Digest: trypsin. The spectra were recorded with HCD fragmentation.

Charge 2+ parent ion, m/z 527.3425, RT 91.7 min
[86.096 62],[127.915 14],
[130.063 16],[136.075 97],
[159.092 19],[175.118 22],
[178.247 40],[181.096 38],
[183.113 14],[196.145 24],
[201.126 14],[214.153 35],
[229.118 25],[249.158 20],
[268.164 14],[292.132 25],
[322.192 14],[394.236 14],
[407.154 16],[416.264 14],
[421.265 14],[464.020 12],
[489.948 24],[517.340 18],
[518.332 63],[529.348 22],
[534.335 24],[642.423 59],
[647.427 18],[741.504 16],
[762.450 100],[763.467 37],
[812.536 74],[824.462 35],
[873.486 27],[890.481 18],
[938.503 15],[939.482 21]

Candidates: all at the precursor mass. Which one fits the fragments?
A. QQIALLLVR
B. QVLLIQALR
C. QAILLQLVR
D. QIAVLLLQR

D fits best. Totals of matched b and y ions: 1 for A, 1 for B, 2 for C and 6 for D.

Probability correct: 99%
Fragment assignments: 812.536 y7, 518.332 precursor-H2O++, 86.096 immonium L/I, 642.423 y5, 214.153 a2, 529.348 y4, 175.118 y1, 741.504 y6, 416.264 y3